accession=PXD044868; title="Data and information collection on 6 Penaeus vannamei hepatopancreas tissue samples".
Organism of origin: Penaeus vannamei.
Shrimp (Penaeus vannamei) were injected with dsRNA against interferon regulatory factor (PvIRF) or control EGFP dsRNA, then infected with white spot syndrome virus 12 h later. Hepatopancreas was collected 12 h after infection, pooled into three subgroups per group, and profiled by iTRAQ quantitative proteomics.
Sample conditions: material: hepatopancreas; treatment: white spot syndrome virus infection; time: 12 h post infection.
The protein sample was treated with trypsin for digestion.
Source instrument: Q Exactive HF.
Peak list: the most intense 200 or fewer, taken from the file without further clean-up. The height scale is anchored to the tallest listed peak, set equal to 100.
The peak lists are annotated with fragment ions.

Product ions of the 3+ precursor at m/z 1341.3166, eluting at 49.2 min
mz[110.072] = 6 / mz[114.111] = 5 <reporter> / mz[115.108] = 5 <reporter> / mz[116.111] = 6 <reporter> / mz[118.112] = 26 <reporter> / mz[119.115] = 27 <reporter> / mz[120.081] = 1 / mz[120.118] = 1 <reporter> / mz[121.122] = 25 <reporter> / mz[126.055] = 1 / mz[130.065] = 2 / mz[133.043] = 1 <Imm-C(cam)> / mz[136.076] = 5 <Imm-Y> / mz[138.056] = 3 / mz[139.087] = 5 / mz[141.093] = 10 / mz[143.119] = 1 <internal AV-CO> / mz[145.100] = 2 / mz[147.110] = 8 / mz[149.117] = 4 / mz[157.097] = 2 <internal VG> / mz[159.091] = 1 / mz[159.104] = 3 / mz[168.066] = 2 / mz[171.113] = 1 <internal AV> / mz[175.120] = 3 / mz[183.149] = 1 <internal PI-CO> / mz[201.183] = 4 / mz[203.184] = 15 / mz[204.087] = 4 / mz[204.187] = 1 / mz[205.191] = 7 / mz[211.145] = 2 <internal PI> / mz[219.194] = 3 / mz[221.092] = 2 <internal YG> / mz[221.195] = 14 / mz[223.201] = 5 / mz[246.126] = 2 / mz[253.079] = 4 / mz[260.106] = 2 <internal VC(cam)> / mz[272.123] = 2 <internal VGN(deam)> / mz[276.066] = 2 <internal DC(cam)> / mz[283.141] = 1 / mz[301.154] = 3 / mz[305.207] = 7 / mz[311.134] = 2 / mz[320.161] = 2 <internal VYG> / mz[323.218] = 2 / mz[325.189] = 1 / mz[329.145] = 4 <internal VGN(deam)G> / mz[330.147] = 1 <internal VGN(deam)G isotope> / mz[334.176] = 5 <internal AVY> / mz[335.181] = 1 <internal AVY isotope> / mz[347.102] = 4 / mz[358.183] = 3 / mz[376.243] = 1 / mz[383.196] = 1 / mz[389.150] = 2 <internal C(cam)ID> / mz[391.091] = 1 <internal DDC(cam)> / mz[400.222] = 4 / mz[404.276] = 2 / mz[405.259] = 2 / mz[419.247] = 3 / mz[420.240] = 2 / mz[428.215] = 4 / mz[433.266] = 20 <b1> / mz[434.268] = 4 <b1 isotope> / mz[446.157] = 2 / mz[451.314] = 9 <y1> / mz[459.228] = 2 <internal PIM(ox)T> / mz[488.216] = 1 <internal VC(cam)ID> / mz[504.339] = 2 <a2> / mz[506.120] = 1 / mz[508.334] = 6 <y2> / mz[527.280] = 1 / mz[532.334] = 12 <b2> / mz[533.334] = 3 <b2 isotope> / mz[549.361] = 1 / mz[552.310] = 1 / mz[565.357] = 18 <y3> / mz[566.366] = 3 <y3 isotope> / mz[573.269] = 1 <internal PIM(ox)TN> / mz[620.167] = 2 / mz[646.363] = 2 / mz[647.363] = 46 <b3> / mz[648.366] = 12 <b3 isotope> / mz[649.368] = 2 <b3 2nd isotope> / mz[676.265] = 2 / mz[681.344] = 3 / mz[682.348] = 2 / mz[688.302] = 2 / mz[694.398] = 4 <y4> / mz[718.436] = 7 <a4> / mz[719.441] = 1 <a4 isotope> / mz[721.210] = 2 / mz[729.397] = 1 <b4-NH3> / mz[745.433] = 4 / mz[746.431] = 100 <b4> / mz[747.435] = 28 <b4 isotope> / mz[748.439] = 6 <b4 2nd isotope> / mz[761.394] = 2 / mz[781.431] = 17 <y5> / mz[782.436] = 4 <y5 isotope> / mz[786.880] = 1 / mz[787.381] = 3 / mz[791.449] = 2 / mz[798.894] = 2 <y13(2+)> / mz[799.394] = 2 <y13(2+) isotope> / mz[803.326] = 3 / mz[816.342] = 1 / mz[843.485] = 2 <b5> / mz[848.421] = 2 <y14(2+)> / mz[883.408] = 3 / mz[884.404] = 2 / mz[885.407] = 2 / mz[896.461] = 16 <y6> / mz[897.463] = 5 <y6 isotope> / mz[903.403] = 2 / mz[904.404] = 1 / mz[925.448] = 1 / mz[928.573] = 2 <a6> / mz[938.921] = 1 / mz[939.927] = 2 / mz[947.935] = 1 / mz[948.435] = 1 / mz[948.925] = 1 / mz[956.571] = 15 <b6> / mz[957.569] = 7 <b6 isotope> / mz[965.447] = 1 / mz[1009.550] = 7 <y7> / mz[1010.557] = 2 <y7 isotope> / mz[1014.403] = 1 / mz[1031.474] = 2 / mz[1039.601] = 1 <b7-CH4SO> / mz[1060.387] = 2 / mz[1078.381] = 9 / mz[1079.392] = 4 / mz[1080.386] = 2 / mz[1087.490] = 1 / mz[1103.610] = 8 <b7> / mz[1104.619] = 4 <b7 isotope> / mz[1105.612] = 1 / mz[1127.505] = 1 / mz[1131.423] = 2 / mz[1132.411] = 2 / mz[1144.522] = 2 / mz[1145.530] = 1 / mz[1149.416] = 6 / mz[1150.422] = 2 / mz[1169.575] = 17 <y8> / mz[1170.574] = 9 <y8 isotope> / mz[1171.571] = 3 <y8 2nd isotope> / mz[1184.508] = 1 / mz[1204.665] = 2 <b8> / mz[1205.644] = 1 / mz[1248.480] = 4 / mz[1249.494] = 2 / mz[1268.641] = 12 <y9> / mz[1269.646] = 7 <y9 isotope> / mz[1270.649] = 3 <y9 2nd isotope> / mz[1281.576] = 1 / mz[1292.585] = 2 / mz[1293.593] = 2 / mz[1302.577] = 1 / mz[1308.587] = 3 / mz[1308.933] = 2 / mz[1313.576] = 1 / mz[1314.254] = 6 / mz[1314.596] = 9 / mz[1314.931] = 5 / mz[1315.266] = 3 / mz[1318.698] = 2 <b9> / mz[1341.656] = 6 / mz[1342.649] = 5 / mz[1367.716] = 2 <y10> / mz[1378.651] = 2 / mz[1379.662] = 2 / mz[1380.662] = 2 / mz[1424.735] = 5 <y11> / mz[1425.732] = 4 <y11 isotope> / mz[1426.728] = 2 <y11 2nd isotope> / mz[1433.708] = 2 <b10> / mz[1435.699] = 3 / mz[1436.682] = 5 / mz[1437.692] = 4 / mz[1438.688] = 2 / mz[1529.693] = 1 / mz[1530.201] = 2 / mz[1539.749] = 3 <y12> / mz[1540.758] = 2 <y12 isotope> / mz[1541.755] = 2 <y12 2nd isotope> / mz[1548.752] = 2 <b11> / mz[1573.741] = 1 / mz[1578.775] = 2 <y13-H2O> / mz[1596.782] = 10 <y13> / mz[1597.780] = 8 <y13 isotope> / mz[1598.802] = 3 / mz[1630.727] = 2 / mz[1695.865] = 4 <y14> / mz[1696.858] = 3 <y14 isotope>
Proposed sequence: (itraq8)-QVDVPIM(ox)TNDDC(cam)NAVYGIVGN(deam)GVVC(cam)IDSEGGK(itraq8) via the M+1 peak
ID confidence: 65%
Alternative assignments: (itraq8)-QVDVPIM(ox)TNDDC(cam)N(deam)AVYGIVGN(deam)GVVC(cam)IDSEGGK(itraq8) (20%); another sequence or form (15%)
The 1 Da shift has two readings: isotope or deamidation.
From protein: chymotrypsin (chymotrypsin B, O18488)